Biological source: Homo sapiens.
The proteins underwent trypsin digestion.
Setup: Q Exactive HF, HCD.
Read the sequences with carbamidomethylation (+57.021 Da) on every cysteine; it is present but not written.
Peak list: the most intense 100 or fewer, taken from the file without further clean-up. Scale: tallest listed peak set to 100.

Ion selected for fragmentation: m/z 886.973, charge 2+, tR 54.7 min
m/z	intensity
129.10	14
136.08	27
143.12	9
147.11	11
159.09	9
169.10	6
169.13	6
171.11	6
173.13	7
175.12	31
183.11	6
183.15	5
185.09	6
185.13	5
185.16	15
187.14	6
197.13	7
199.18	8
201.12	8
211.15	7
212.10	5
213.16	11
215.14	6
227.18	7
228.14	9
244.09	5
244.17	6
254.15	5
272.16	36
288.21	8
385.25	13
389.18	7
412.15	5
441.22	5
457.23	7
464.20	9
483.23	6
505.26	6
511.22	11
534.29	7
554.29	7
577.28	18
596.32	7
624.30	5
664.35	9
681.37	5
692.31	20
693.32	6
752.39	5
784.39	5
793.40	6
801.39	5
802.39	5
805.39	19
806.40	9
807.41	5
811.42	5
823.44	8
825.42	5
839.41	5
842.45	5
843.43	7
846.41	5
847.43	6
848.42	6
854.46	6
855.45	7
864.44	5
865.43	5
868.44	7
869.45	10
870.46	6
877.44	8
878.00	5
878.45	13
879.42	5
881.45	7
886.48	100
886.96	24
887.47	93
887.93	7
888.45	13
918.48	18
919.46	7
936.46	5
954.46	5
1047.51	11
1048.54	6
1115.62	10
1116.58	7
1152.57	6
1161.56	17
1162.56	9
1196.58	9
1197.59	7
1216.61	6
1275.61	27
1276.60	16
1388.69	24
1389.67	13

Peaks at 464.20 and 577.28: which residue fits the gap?
Delta = 113.08; match: leucine or isoleucine (L/I) (residue mass 113.08).

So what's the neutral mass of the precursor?
The expression (m/z − 1.00728) × 2 evaluates to 1771.931 Da.

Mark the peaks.
y1 (175.12), y3 (464.20), y4 (577.28), y5 (692.31), y6 (805.39), y7 (918.48), y8 (1047.51), y9 (1161.56), y10 (1275.61), y11 (1388.69), b3 (272.16), b4 (385.25), b8 (855.45), b3-H2O (254.15), a3 (244.17), precursor-NH3^2 (878.45), precursor^2 (886.96), y5 13C (693.32), y6 13C (806.40), y6 13C2 (807.41), y9 13C (1162.56), y10 13C (1276.60)

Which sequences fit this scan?
TGIILNNELLDLCER
How sure: secure
Other possibilities: none found

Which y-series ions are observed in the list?
y1, y3, y4, y5, y6, y7, y8, y9, y10 and y11.

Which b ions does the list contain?
b3, b4 and b8.